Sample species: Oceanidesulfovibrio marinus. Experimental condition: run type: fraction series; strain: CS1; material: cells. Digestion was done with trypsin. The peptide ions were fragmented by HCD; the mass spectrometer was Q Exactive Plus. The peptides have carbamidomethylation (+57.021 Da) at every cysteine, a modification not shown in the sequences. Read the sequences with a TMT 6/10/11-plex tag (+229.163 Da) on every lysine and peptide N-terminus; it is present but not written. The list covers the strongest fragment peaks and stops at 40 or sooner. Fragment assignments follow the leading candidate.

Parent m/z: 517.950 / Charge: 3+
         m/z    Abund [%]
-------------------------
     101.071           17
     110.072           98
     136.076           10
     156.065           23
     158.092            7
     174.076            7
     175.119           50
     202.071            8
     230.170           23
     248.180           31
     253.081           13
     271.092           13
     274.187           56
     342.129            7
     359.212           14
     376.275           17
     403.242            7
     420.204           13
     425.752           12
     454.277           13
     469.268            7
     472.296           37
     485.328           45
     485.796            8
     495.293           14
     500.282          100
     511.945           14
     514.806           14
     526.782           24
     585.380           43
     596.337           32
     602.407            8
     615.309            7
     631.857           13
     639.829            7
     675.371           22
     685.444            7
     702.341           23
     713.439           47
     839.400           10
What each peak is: 175.119 is y1 | 274.187 is y2 | 500.282 is y4 | 615.309 is y5 | 702.341 is y6 | 839.400 is y7 | 420.204 is y7^2 | 359.212 is b1 | 472.296 is b2 | 585.380 is b3 | 713.439 is b4 | 425.752 is b5^2 | 469.268 is b6^2 | 526.782 is b7^2 | 639.829 is b9^2 | 158.092 is y1-NH3 | 685.444 is a4 | 511.945 is prec-H2O^3 | 342.129 is DPE internal | 101.071 is Imm-Q | 110.072 is Imm-H | 230.170 is cleaved tag
Call: ELLQHSDPEVR (0.99)
PTMs: only the fixed ones
Elemental formula: C64[13C]4H111N18[15N]O22
Bond coverage: 9 of 10
Observed mass: 1550.828 Da
Order not shown by the fragments: P8-E9